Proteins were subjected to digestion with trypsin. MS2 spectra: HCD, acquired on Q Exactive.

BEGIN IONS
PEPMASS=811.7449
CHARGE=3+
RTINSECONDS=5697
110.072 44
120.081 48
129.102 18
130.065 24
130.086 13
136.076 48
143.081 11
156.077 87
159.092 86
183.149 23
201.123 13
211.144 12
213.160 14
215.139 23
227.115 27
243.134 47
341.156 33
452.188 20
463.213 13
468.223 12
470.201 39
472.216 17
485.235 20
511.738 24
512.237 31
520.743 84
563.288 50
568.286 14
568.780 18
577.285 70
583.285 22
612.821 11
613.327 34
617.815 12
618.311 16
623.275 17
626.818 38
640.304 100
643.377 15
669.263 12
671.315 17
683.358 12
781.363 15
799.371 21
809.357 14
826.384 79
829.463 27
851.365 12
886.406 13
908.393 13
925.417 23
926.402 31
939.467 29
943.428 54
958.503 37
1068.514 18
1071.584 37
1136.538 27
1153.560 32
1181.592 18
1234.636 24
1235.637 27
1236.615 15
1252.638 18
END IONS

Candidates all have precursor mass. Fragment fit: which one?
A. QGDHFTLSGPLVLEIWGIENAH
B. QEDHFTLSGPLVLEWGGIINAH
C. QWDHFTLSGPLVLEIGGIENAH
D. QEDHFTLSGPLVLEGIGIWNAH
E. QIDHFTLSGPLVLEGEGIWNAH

A = QGDHFTLSGPLVLEIWGIENAH.

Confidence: 99%
Assigned peaks: [(110.072, "imm H"), (120.081, "imm F"), (156.077, "y(1)"), (159.092, "imm W"), (183.149, "internal PL-CO"), (201.123, "internal LS"), (211.144, "internal PL"), (213.160, "internal LV"), (215.139, "internal TL"), (227.115, "y(2)"), (243.134, "internal LE"), (341.156, "y(3)"), (452.188, "y(4)-H2O"), (463.213, "b(9)-H2O^2+"), (470.201, "y(4)"), (472.216, "b(9)^2+"), (511.738, "b(10)-H2O^2+"), (512.237, "b(10)-H2O^2+ M+1"), (520.743, "b(10)^2+"), (577.285, "b(11)^2+"), (583.285, "y(5)"), (617.815, "b(12)-H2O^2+"), (618.311, "b(12)-NH3^2+"), (623.275, "y(6)-NH3"), (626.818, "b(12)^2+"), (640.304, "y(6)"), (669.263, "b(6)-NH3"), (683.358, "b(13)^2+"), (781.363, "b(7)-H2O"), (799.371, "b(7)"), (809.357, "y(7)-NH3"), (826.384, "y(7)"), (886.406, "b(8)"), (925.417, "b(9)-H2O"), (926.402, "b(9)-NH3"), (939.467, "y(8)"), (943.428, "b(9)"), (1068.514, "y(9)"), (1136.538, "b(11)-NH3"), (1153.560, "b(11)"), (1181.592, "y(10)"), (1252.638, "b(12)")]